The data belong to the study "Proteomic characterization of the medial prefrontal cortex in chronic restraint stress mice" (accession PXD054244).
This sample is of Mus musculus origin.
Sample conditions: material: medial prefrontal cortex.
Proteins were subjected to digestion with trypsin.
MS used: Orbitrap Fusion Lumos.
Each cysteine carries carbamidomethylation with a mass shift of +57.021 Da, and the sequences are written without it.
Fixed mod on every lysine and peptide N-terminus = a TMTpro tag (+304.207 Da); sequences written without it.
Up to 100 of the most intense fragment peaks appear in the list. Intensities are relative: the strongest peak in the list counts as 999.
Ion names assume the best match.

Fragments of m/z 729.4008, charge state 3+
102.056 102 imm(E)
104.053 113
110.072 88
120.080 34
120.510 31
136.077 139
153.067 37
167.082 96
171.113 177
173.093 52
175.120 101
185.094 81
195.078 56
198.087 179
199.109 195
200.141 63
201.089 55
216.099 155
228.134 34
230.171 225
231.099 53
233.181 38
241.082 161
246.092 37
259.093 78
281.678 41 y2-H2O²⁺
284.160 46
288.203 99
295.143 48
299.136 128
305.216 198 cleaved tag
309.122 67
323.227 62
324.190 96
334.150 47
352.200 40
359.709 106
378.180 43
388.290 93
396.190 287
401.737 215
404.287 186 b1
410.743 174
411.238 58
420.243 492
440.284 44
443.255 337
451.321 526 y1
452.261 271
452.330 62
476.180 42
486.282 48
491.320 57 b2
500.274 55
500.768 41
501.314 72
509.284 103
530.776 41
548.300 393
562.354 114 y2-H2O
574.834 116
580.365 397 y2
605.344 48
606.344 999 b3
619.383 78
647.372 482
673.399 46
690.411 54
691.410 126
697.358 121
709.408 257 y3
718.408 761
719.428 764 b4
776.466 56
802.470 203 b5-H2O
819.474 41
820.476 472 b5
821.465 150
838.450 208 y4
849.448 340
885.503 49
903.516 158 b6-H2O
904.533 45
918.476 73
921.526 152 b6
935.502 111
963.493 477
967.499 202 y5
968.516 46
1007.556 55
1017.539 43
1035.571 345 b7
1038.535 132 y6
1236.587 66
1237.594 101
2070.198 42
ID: VSDLTTNLAEEEEK
Confidence: 99%
Chemical formula: C81[13C]14H158N18[15N]4O35
Theoretical neutral mass: 2185.1611 Da
Bond coverage: 13 of 13
Species: Mus musculus
Order not fixed by the main ion series: none